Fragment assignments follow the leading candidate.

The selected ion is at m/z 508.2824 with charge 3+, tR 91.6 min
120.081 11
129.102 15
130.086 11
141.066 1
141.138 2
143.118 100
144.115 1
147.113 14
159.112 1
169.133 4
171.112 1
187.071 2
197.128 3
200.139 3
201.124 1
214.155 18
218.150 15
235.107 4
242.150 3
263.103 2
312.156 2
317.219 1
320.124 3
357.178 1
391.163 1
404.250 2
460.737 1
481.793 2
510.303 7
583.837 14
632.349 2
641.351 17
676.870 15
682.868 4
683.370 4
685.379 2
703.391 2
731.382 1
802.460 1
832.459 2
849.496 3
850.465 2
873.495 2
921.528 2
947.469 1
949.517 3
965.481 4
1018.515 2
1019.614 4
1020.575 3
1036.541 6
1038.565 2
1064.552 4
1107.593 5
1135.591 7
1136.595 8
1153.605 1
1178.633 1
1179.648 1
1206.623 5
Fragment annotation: y1 at 147.113, y2 at 218.150, y3 at 317.219, y3++ at 159.112, y4 at 404.250, y8 at 849.496, y9++ at 481.793, y10++ at 510.303, y11++ at 583.837, y12++ at 641.351, y13++ at 676.870, b1 at 171.112, b2 at 242.150, b3 at 357.178, b11 at 1206.623, y1-H2O at 129.102, y1-NH3 at 130.086, y2-H2O at 200.139, y2-NH3 at 201.124, y8-NH3 at 832.459, y12-H2O++ at 632.349, a1 at 143.118, a2 at 214.155, a11 at 1178.633, internal AD at 187.071, internal FS at 235.107, internal DF at 263.103, internal DFG at 320.124, internal ADFG at 391.163, imm F at 120.081
Peptide matches:
#1 (cam)-LADFGLARAFSVAK (prob. 85%)
Backbone bonds with an ion: 10 of 13
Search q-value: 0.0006
From protein: Cyclin-dependent kinase 9 (LOC113505617, A0A7E5WUI6)
Taxon: Trichoplusia ni
Precursor neutral mass: 1521.825 Da
Order taken from the database: A7-F10

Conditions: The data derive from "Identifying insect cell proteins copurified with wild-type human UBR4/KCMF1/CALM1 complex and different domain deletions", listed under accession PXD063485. Material from Trichoplusia ni was analysed. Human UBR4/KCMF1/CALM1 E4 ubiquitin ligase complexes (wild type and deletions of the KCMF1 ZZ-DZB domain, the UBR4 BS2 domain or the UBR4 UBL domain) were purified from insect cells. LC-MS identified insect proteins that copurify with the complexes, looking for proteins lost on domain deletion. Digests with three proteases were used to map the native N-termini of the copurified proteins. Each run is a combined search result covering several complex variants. Conditions of this sample: strain: High Five cells; material: purified recombinant human UBR4/KCMF1/CALM1 complex with copurified insect proteins; extract: HisTrap affinity and size-exclusion purification. The proteins underwent trypsin digestion. MS instrument: Orbitrap Exploris 480 | fragmentation: HCD.